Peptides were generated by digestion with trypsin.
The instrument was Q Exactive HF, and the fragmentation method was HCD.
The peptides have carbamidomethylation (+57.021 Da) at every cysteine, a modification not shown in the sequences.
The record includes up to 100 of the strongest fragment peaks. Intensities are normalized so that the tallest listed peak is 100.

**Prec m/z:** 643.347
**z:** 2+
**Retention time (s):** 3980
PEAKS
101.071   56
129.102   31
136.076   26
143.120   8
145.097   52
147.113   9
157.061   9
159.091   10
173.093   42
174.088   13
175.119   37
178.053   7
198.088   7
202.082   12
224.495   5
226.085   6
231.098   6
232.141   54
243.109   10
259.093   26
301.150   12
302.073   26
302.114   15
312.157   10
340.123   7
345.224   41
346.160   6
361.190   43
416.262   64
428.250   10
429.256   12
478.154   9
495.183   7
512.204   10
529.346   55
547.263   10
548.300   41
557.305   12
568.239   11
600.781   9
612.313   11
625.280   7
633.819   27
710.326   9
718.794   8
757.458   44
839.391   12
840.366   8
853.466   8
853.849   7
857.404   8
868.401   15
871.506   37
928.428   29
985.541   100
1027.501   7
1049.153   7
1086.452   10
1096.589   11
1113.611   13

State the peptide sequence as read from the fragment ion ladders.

A precursor at m/z 643.347 with charge 2+ means a neutral mass of 1284.679 Da.

y series, read from the C-terminus, starting from water plus a proton (19.018):
y1 175.119: +156.101 = R
y2 232.141: +57.022 = G
y3 345.224: +113.083 = L/I
y4 416.262: +71.038 = A
y5 529.346: +113.084 = L/I
y7 757.458: +228.112 = a gap that could be D + L/I, or E + V, or M + P
y8 871.506: +114.048 = N
y9 985.541: +114.035 = N
y10 1113.611: +128.070 = Q
The gap from the last y ion to the whole peptide (MH+) is 172.08, which corresponds to a gap that could be A + T

b ladder as read from the N-terminus, with a proton (1.007) as the base:
b2 173.093: +172.086 = a gap that could be A + T
b3 301.150: +128.057 = Q

Partial sequence: [172.086]QNN[228.112]LALGR. Leu and Ile weigh the same, so both are written L.

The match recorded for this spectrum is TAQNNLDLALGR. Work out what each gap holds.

Gap 172.086 -> TA (172.085)
Gap 228.112 -> LD (228.111)
Calculated mass 1284.679 Da; observed 1284.679 Da.

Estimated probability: 99%
Ions assigned:
mz,ion
985.54,y9
416.26,y4
101.07,imm(Q)
529.35,y5
232.14,y2
145.10,a2
757.46,y7
173.09,b2
548.30,y10-H2O^2
345.22,y3
871.51,y8
175.12,y1
1113.61,y10
557.31,y10^2
301.15,b3
243.11,internal QN